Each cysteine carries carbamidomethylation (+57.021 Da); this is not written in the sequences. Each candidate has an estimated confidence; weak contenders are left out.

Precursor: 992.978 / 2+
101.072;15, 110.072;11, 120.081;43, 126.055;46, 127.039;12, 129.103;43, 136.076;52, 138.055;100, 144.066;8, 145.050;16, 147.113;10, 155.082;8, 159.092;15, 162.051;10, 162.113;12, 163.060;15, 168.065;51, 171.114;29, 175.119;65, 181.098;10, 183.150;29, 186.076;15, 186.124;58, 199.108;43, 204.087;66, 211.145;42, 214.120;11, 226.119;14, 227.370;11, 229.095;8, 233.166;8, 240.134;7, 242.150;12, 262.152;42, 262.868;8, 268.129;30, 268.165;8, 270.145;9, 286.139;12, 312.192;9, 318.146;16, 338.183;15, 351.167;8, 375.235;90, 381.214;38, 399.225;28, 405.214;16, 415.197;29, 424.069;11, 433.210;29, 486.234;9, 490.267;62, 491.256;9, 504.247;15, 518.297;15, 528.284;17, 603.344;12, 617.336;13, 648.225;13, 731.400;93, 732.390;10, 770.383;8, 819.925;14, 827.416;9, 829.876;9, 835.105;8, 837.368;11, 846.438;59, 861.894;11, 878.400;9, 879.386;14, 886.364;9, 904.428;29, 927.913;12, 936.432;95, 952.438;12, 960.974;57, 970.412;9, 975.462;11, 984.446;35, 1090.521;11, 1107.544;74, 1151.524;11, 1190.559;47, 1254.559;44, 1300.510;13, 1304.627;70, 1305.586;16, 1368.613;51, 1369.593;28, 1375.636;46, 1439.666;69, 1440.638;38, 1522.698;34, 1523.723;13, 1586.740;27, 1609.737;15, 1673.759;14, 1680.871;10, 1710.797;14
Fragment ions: 175.119 is y1 +R; 262.152 is y2 +S; 375.235 is y3 +L; 490.267 is y4 +D; 603.344 is y5 +I; 731.400 is y6 +Q; 846.438 is y7 +D; 1107.544 is y9 +NF; 1368.613 is y11 +NM[+15.9949]; 1439.666 is y12 +A; 1586.740 is y13 +F; 1673.759 is y14 +S; 837.368 is y14^2; 936.432 is y16^2 +PT; 211.145 is b2 +IP; 312.192 is b3 +T; 399.225 is b4 +S; 617.336 is b6 +FA; 878.400 is b8 +NM[+15.9949]; 1254.559 is b11 +NFD; 1090.521 is y9-NH3; 1304.627 is y11-CH4SO; 879.386 is y15-NH3^2; 927.913 is y16-NH3^2; 381.214 is b4-H2O; 528.284 is b5-H2O; 183.150 is a2; 960.974 is parent-CH4SO^2; 984.446 is parent-NH3^2; 171.114 is int(PT-CO); 181.098 is int(PT-H2O); 199.108 is int(PT); 242.150 is int(QI); 268.129 is int(PTS-H2O); 286.139 is int(PTS); 433.210 is int(PTSF); 504.247 is int(FDQI); 101.072 is imm Q; 120.081 is imm F
ID: IPTSFANM[+15.9949]NFDQIDLSR
Confidence in the match: very strong
Mods: oxidation on M8
Intensity explained: 54%
Cleavages seen: 14 of 16
Protein: Putative leucine-rich repeat-containing, plant-type, leucine-rich repeat domain, L (RchiOBHm_Chr3g0480401, A0A2P6RDN4)
Position in protein: 210-226
Neutral mass: 1983.941 Da
Stretches of unproven order: N7-M8, N9-F10

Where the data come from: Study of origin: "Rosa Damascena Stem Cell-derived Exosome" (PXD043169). The sample comes from Rosa x damascena. Recorded for this sample: material: stem cell-derived exosome; extract: SDS-PAGE in-gel tryptic digest. The protease used was trypsin. Instrument of acquisition: Q Exactive.